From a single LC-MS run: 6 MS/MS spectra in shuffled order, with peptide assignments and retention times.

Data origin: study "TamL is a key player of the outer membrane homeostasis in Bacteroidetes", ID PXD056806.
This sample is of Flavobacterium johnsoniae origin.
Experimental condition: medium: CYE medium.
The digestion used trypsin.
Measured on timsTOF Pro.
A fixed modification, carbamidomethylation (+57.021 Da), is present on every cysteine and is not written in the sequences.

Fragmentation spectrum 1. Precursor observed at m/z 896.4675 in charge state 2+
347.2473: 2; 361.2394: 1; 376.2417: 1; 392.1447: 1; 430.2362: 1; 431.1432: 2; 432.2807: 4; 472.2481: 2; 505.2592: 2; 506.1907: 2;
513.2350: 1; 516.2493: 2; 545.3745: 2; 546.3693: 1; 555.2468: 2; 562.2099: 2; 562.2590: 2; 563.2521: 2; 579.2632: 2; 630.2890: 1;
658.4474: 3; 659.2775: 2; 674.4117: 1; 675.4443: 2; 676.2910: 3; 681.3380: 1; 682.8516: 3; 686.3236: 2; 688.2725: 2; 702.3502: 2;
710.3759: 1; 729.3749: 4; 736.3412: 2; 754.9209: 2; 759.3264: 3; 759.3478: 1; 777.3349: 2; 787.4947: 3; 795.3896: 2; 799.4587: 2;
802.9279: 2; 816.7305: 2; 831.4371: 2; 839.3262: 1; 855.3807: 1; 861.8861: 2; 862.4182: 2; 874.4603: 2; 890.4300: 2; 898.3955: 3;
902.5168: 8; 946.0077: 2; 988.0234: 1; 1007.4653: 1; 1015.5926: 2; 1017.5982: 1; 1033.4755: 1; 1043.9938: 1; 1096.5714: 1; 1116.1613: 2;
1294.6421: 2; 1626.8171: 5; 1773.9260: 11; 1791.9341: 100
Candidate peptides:
1) LGFEDNTIDELIATLK, probability 0.99
What each peak is: 361.24 y3+ | 432.28 y4+ | 545.37 y5+ | 562.26 b5+ | 658.45 y6+ | 659.28 b6-NH3+ | 676.29 b6+ | 729.37 y13-NH3++ | 759.33 b7-H2O+ | 777.33 b7+ | 787.49 y7+ | 890.43 b8+ | 902.52 y8+ | 1015.59 y9+ | 1791.93 p+
Elution time: 83.6 minutes

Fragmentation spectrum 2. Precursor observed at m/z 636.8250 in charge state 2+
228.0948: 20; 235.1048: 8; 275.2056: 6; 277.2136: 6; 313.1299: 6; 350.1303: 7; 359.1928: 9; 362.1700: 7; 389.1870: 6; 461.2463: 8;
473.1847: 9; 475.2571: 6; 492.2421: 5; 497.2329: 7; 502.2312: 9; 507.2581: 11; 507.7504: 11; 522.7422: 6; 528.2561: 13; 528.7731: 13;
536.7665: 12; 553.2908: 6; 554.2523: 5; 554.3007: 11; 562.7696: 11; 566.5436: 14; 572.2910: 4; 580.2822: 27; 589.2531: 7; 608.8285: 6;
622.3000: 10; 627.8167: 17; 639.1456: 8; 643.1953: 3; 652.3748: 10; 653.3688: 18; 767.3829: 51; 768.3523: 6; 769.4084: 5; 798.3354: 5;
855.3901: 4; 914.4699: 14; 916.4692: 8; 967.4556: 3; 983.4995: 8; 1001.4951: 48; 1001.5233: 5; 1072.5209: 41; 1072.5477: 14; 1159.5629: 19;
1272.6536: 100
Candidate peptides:
1) LSASFDVYDKK, probability 0.99
What each peak is: 235.10 int SF | 275.21 y2+ | 350.13 int SFD | 359.19 b4+ | 362.17 int FDV | 492.24 y8-H2O++ | 528.26 y9-NH3++ | 536.77 y9++ | 553.29 y4+ | 580.28 y10++ | 627.82 p-H2O++ | 652.37 y5+ | 767.38 y6+ | 914.47 y7+ | 983.50 y8-H2O+ | 1001.50 y8+ | 1072.52 y9+ | 1159.56 y10+
Elution time: 38.4 minutes

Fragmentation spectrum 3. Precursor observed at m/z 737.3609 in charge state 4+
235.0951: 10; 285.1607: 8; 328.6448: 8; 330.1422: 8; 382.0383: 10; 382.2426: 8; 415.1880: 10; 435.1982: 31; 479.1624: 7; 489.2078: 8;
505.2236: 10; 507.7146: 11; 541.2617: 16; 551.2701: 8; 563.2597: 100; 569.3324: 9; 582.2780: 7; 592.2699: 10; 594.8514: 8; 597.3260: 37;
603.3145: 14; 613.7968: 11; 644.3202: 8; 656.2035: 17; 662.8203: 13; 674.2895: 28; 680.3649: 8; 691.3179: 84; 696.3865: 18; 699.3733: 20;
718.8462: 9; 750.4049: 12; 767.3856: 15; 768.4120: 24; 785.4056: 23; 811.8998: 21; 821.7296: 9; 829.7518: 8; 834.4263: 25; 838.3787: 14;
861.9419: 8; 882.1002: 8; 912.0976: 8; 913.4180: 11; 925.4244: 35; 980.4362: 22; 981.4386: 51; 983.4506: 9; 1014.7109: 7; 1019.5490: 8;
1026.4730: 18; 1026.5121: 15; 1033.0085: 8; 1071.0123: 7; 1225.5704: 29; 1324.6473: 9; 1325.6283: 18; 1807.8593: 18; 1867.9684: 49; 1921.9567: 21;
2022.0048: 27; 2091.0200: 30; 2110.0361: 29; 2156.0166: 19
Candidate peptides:
1) VLICHGADDPFVPKEEITSFQQEMR, probability 0.99
What each peak is: 435.20 y3+ | 505.22 y8-NH3++ | 563.26 y4+ | 597.33 int PKEEI | 662.82 b12++ | 674.29 y5-NH3+ | 680.36 b6+ | 691.32 y5+ | 811.90 y13++ | 838.38 y6+ | 912.10 y23+++ | 925.42 y7+ | 981.44 b9+ | 1026.47 y8+ | 1225.57 b11+ | 1324.65 b12+ | 1807.86 b16+ | 2022.00 b18+ | 2091.02 b19-H2O+
Elution time: 70.2 minutes

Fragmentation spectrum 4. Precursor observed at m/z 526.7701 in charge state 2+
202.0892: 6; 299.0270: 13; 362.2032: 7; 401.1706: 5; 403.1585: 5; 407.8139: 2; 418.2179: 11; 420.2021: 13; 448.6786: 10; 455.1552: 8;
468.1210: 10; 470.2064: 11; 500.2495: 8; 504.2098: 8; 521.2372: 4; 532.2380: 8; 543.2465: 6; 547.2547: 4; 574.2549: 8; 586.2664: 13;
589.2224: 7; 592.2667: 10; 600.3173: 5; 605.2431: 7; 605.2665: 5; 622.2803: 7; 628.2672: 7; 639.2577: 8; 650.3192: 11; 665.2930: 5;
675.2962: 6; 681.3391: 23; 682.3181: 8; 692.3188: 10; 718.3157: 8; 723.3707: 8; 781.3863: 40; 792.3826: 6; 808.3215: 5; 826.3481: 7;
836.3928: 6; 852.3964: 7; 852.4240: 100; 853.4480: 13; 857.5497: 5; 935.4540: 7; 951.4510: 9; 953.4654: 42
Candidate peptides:
1) VTATYNAANK, probability 0.99
What each peak is: 500.25 y5-NH3+ | 650.32 b6+ | 781.39 y7+ | 792.38 b8+ | 852.42 y8+ | 935.45 y9-H2O+ | 953.47 y9+
Elution time: 9.9 minutes

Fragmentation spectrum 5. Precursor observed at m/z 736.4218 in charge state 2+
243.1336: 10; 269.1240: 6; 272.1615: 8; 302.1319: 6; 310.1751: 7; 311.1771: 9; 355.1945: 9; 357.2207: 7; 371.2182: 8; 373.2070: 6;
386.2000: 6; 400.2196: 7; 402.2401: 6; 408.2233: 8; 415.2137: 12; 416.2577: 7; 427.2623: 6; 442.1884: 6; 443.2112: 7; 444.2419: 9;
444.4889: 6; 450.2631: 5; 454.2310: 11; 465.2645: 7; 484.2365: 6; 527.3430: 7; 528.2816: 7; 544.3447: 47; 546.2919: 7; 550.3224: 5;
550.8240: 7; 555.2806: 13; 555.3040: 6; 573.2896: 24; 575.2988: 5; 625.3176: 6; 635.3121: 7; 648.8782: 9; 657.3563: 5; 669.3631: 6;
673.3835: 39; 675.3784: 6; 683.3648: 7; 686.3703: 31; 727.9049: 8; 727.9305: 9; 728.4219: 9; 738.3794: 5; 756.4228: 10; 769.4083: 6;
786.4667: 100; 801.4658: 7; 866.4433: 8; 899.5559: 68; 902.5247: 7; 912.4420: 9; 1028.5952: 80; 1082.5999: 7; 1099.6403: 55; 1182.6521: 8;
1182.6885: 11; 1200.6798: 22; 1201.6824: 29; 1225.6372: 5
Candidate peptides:
1) TGLTAEIIEVQGIK, probability 0.99
What each peak is: 243.13 int EI | 272.16 b3+ | 302.13 int TAE | 355.19 b4-H2O+ | 373.21 b4+ | 427.26 y4-H2O+ | 444.24 b5+ | 544.34 y5+ | 550.32 y10++ | 555.28 b6-H2O+ | 573.29 b6+ | 648.88 y12-NH3++ | 673.38 y6+ | 686.37 b7+ | 727.90 p-NH3++ | 786.47 y7+ | 899.56 y8+ | 1028.60 y9+ | 1082.60 y10-NH3+ | 1099.64 y10+ | 1182.69 y11-H2O+ | 1200.68 y11+ | 1201.68 y11+ iso1
Elution time: 70.9 minutes

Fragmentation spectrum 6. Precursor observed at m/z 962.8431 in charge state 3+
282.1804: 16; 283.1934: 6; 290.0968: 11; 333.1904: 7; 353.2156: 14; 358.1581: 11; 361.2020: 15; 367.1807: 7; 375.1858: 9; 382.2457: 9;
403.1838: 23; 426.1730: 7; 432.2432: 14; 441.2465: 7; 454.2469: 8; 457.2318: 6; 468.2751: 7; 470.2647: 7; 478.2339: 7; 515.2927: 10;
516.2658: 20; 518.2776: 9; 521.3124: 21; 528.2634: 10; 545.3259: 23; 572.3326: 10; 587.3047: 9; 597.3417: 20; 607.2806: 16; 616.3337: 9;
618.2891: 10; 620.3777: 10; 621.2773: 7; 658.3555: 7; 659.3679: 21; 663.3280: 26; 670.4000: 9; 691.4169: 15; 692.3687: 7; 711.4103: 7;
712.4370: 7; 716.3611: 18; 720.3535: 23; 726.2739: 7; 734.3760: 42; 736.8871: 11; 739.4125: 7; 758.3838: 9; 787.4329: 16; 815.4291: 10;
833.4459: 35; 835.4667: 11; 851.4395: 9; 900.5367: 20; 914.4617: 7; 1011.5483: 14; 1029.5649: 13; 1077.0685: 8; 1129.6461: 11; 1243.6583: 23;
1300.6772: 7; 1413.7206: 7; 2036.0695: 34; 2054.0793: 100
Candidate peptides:
1) SSDILFAVPLAASVGSAGGGTQIQNIADVK, probability 0.99
What each peak is: 282.18 int PLA | 290.10 b3+ | 353.22 int PLAA | 361.20 y3+ | 375.19 a4+ | 403.18 b4+ | 432.24 y4+ | 516.27 b5+ | 545.33 y5+ | 659.37 y6+ | 663.33 b6+ | 716.36 b7-H2O+ | 734.38 b7+ | 758.38 y16++ | 787.43 y7+ | 815.43 b8-H2O+ | 833.45 b8+ | 851.44 y18++ | 1011.55 y9-NH3+ | 1077.07 y23++ | 1243.66 y12+ | 1300.68 y13+ | 2036.07 y22-H2O+ | 2054.08 y22+
Elution time: 80.3 minutes